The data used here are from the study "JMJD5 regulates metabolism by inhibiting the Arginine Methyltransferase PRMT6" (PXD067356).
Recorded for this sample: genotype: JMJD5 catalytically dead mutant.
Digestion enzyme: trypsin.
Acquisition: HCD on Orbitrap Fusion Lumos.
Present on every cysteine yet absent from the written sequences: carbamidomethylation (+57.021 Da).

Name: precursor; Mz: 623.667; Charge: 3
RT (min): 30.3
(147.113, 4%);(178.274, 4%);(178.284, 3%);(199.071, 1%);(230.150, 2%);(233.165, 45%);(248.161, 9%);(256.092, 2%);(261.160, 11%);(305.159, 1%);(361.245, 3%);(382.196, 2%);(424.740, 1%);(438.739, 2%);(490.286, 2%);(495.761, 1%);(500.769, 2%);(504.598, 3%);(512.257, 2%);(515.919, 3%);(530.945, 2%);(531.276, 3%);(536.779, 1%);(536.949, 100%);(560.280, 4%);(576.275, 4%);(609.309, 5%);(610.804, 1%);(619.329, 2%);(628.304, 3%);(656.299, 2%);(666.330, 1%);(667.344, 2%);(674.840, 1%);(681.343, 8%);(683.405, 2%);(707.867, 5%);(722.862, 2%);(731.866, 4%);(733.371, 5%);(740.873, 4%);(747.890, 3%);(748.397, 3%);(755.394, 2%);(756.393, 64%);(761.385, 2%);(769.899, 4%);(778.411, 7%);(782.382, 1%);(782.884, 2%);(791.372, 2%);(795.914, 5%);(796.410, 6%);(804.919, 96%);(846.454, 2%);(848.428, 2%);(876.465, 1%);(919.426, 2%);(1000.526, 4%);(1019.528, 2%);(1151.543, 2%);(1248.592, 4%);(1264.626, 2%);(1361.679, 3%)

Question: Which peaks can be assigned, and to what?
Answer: 147.11 [y1], 230.15 [y2-H2O], 233.17 [a2], 248.16 [y2], 261.16 [b2], 361.25 [y3], 490.29 [y4], 500.77 [y9(2+)], 504.60 [y14(3+)], 512.26 [int(PGRSN)], 536.95 [y15(3+)], 609.31 [int(PPGRSN)], 619.33 [y5], 707.87 [y13(2+)], 733.37 [y6], 756.39 [y14(2+)], 795.91 [y15-H2O(2+)], 796.41 [y15-NH3(2+)], 804.92 [y15(2+)], 846.45 [y7], 1000.53 [y9]

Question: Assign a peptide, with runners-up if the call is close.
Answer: FIPPGRSNPGLNEEITK
Estimated probability: 99%
Runners-up: none close